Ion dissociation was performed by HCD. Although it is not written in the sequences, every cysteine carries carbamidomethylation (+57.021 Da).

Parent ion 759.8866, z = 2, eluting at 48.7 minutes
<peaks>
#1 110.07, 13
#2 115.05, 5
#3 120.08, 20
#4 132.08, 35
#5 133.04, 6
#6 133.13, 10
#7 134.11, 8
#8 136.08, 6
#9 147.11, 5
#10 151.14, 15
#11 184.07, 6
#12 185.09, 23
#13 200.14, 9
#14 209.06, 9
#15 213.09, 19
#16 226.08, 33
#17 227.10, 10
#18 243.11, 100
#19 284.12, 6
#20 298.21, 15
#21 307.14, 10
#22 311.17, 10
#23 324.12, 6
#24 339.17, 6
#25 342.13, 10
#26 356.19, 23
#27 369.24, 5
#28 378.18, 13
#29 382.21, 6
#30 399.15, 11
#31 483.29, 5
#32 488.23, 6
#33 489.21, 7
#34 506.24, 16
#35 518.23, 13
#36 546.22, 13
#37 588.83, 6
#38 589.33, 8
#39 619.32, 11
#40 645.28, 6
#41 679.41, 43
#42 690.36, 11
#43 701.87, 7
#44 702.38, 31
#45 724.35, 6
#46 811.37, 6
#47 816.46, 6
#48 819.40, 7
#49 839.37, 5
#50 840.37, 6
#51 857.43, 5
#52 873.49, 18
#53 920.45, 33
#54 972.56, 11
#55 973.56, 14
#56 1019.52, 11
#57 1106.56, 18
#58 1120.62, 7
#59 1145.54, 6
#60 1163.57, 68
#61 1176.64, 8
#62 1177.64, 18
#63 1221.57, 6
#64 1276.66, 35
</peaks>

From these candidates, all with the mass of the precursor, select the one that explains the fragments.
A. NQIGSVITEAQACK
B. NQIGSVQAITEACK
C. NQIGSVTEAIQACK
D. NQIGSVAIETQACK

NQIGSVTEAIQACK, choice C.

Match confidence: 99%
Interpreted peaks:
ion	m/z
imm C(cam)	133.04
y1	147.11
b2-NH3	226.08
b2	243.11
y2	307.14
b3-NH3	339.17
b3	356.19
y3	378.18
y4-H2O	488.23
y4-NH3	489.21
y4	506.24
y5	619.32
y6	690.36
y7	819.40
y8	920.45
y9	1019.52
y10	1106.56
y11	1163.57
y12	1276.66